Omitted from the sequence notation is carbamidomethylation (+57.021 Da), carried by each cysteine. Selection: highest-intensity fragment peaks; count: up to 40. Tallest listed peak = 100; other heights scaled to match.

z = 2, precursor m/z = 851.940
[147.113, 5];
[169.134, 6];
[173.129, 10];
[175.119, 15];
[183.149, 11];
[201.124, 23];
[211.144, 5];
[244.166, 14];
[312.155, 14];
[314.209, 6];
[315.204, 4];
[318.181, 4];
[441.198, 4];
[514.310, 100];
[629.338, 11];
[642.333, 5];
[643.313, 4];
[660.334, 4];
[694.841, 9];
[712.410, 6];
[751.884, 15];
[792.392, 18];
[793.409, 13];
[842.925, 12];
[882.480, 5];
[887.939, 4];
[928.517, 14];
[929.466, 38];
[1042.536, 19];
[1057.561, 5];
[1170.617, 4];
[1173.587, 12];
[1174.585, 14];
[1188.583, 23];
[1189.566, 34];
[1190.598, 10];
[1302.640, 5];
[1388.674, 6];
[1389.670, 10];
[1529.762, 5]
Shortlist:
1. SLLSQMLHYDPNKR with an M+1 precursor (prob. 90%)
Share of listed intensity explained: 65%
Protein: Cyclin-dependent kinase 2 (CDK2, P24941)
Location: 261-274
Organism: Homo sapiens
Neutral mass: 1701.865 Da (M+1 peak)
Assignments: a2 at 173.13, y1 at 175.12, b2 at 201.12, b3 at 314.21, y4 at 514.31, y5 at 629.34, b6-H2O at 642.33, b11++ at 643.31, b6 at 660.33, y11++ at 694.84, y6 at 792.39, p-NH3++ at 842.93, y7 at 929.47, y8 at 1042.54, y9 at 1173.59, y9 M+1 at 1174.59, b10 at 1188.58, y11 at 1388.67, y11 M+1 at 1389.67

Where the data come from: Sample: Homo sapiens. Sample conditions: strain: HEK293T; material: virus-like particles. Proteins were proteolysed with trypsin. Fragmentation was done with HCD.